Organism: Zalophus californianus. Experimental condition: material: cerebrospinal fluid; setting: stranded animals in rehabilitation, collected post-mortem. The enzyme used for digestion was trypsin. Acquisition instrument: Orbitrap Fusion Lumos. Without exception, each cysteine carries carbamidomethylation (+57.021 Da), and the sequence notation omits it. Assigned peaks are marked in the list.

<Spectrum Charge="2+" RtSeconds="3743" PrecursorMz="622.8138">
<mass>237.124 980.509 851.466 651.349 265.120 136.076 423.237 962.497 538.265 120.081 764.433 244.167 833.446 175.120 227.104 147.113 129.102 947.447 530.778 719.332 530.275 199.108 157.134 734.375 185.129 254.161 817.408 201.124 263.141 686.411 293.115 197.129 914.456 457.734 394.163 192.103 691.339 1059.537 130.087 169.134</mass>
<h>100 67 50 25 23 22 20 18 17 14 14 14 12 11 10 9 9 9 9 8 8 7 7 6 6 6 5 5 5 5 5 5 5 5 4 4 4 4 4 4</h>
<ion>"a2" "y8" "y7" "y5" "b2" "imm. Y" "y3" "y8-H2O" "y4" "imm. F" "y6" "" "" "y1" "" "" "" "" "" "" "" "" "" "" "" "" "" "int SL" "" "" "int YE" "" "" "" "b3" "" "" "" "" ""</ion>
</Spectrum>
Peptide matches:
1. TYESLIDFTR, probability 99%
Modifications: none
Calculated mass: 1243.6085 Da
Precursor mass error: +3.7 ppm
Intensity explained: 70%
Bond coverage: 7 of 9
From protein: Hydroxyacyl-coenzyme A dehydrogenase, mitochondrial (HADH, A0A6J2DGV2)
Protein positions: 193-202
Measured neutral mass: 1243.613 Da